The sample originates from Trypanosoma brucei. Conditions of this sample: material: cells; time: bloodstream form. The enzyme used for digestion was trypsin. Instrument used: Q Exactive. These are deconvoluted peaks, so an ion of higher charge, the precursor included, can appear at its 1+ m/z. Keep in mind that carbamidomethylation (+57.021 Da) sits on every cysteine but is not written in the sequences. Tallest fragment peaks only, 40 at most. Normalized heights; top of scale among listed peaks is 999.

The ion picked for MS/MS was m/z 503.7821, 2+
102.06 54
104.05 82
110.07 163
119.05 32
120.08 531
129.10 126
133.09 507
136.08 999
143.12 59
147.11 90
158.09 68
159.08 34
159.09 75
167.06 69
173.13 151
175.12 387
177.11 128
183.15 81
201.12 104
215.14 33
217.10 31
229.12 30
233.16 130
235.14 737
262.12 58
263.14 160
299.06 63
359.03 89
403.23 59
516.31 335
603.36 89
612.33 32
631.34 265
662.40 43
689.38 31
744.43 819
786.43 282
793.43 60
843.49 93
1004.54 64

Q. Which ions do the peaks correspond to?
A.
* 175.12 = y1
* 403.23 = y3
* 631.34 = y5
* 744.43 = y6
* 843.49 = y7
* 263.14 = b2
* 158.09 = y1-NH3
* 235.14 = a2
* 201.12 = int. LD-CO
* 229.12 = int. LD
* 102.06 = Imm-E
* 136.08 = Imm-Y

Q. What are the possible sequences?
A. YVLLDEVR
Estimated confidence: fairly confident
Not ruled out: YVLDLEVR, doubtful
These differ by one swap of neighbours.